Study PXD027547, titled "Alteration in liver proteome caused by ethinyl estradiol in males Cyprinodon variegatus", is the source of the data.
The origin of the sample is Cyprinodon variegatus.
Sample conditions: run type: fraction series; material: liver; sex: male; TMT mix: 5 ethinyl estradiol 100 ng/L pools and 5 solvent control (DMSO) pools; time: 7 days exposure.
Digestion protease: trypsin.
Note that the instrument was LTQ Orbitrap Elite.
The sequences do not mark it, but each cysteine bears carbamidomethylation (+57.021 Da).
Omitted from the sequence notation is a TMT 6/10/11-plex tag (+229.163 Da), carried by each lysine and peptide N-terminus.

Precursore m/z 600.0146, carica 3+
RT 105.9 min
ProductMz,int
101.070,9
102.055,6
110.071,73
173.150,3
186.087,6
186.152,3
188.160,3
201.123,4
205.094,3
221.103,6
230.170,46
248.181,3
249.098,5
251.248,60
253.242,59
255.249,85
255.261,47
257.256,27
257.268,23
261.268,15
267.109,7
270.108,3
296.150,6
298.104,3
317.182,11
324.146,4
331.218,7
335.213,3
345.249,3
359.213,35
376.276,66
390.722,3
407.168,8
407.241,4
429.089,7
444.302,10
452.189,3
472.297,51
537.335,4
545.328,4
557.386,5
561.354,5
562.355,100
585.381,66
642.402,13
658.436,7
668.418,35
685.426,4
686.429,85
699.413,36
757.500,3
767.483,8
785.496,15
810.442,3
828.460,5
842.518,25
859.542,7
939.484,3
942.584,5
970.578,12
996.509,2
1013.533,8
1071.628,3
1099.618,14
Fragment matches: 376.276 is y1, 562.355 is y2, 699.413 is y3, 828.460 is y4, 1013.533 is y6, 359.213 is b1, 472.297 is b2, 585.381 is b3, 686.429 is b4, 785.496 is b5, 842.518 is b6, 970.578 is b7, 1099.618 is b8, 545.328 is y2-NH3, 810.442 is y4-H2O, 939.484 is y5-NH3, 996.509 is y6-NH3, 668.418 is b4-H2O, 767.483 is b5-H2O, 331.218 is a1, 444.302 is a2, 557.386 is a3, 658.436 is a4, 757.500 is a5, 942.584 is a7, 1071.628 is a8, 186.087 is internal GQ, 201.123 is internal TV, 249.098 is internal EH-H2O, 267.109 is internal EH, 296.150 is internal HW-CO, 324.146 is internal HW, 452.189 is internal GQEH, 101.070 is immonium Q, 102.055 is immonium E, 110.071 is immonium H, 230.170 is intact tag
Peptide call: EILTVGQEHWK [secure]
Modified residues: only the fixed ones
Calculated monoisotopic mass: 1797.0191 Da
Precursor error: +1.6 ppm
Share of listed intensity explained: 65%